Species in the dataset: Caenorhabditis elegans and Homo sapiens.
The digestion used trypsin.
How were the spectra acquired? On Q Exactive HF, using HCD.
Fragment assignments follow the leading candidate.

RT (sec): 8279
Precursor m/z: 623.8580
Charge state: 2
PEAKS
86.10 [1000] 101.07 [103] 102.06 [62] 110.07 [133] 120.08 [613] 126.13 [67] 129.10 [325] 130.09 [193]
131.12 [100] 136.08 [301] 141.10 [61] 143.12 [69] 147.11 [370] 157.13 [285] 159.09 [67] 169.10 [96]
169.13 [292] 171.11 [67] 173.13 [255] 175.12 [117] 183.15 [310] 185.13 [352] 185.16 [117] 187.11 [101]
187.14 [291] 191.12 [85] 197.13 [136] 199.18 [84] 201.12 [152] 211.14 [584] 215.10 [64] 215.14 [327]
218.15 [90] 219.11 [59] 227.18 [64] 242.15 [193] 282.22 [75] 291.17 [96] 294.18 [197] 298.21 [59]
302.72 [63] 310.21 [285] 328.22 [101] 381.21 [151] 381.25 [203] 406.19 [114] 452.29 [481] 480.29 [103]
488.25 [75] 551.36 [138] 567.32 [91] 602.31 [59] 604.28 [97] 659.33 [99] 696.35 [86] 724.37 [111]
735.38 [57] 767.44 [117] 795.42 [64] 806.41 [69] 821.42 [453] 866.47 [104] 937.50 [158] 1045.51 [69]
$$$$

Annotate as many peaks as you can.
147.11 [y_1] | 291.17 [y_3] | 406.19 [y_4] | 602.31 [y_6] | 659.33 [y_7] | 806.41 [y_8] | 215.14 [b_2] | 328.22 [b_3] | 129.10 [y_1-18] | 130.09 [y_1-17] | 187.11 [y_2-17] | 197.13 [b_2-18] | 310.21 [b_3-18] | 187.14 [a_2] | 86.10 [imm L/I] | 120.08 [imm F]

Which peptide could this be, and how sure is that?
TLLLFGPVN(deam)SGK (confidence 0.98)